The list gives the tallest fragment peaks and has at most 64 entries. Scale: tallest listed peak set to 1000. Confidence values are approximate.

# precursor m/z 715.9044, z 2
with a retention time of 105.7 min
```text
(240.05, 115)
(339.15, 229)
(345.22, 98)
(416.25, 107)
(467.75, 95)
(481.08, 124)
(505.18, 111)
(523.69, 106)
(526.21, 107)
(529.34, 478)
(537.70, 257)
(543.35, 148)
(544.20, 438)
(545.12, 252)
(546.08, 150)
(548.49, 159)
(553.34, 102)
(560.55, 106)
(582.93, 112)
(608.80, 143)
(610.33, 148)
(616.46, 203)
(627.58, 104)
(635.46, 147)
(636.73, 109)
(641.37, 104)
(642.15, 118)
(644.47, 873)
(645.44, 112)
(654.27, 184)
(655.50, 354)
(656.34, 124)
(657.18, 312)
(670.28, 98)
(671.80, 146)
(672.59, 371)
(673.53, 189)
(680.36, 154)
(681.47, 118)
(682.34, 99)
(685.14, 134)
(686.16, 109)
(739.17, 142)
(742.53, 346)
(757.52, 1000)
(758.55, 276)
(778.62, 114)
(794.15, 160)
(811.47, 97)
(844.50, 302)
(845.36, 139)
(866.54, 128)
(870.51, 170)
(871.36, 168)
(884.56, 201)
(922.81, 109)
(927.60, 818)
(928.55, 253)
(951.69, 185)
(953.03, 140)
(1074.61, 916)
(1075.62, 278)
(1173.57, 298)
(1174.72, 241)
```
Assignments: y_3 at 345.22, y_4 at 416.25, y_5 at 529.34, y_6 at 644.47, y_7 at 757.52, y_8 at 870.51, y_9 at 927.60, y_10 at 1074.61, y_11 at 1173.57, b_2-H2O at 240.05, b_3-H2O at 339.15, b_5-H2O at 543.35, b_5-NH3 at 544.20, y_6 isotope at 645.44, y_7 isotope at 758.55, y_9 isotope at 928.55, y_10 isotope at 1075.62, y_11 isotope at 1174.72
Putative peptide: QEVFGLLDLAGLR
Confidence: very strong, 99%
Mods: none
Calculated monoisotopic mass: 1429.7929 Da
Share of listed intensity explained: 48%
Backbone bonds with an ion: 9 of 12
Neutral mass: 1429.794 Da
Stretches of unproven order: Q1-E2, G11-R13

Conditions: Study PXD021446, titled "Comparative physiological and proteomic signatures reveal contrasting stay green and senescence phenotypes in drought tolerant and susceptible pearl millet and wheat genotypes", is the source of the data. Species listed for the study: Triticum aestivum and [Pennisetum] glaucum subsp. monodii. SDS/phenol protein extraction, SDS-PAGE pre-fractionation, in-gel trypsin digestion; 1 µg peptides on EASY-Spray C18 50 cm column, 90 min gradient, nESI-MS/MS on LTQ Orbitrap Elite, top-20 CID data-dependent acquisition; NSAF label-free quantification. Sample conditions: extract: total protein, SDS-PAGE pre-fractionated, in-gel tryptic digest. Digested with trypsin. The spectra come from LTQ Orbitrap Elite, and fragmentation was by CID. Fragment m/z values are accurate only to about 0.5.